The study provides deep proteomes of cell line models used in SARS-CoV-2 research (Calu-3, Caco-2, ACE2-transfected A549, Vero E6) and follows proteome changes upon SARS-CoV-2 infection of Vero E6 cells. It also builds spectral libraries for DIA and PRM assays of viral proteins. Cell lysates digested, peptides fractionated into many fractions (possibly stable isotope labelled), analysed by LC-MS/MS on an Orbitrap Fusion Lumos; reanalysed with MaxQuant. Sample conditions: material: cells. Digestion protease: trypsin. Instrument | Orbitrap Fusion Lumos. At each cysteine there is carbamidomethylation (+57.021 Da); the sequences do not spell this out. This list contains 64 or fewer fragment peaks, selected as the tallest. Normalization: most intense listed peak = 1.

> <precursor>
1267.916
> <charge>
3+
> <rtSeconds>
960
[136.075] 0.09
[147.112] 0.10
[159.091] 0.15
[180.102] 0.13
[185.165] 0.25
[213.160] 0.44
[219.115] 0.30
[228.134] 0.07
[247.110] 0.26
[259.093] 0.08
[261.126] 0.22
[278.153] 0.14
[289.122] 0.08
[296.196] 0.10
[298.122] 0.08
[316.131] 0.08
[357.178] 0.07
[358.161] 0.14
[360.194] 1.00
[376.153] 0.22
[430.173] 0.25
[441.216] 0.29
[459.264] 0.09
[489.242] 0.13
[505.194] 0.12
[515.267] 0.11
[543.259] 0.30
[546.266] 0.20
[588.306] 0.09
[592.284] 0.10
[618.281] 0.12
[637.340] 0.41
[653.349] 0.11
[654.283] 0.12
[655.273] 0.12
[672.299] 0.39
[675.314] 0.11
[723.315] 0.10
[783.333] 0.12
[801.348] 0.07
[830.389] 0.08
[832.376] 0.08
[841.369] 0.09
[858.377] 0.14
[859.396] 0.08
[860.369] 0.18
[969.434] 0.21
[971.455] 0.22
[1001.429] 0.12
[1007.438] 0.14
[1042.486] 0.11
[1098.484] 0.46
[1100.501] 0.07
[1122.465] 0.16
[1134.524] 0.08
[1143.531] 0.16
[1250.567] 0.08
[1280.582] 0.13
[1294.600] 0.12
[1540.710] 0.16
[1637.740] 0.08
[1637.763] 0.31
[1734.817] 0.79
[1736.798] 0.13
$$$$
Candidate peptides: {"VLM[Oxidation]VEEPSMNLEWLYGCPPPYHTFEEPVYMK": "90%"}
Molecular formula: C175H253N37O50S4
Intensity explained: 66%
Bond coverage: 14 of 30
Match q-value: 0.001
Neutral mass: 3800.726 Da
Matched peaks: 147.112 y1 | 278.153 y2 | 441.216 y3 | 637.340 y5 | 1042.486 y8 | 1143.531 y9 | 1280.582 y10 | 1540.710 y12 | 1637.763 y13 | 1734.817 y14 | 213.160 b2 | 360.194 b3 | 459.264 b4 | 588.306 b5 | 261.126 y2-NH3 | 859.396 y14-NH3++ | 296.196 b3-CH4SO | 653.349 b6-CH4SO | 185.165 a2 | 219.115 M[Oxidation]V-CO internal | 228.134 NL internal | 247.110 M[Oxidation]V internal | 259.093 EE internal | 316.131 EW internal | 357.178 NLE internal | 358.161 VEE internal | 376.153 M[Oxidation]VE internal | 430.173 PSMN internal | 505.194 M[Oxidation]VEE internal | 543.259 NLEW internal | 592.284 PPPYH internal | 672.299 PSMNLE internal | 136.075 imm Y | 159.091 imm W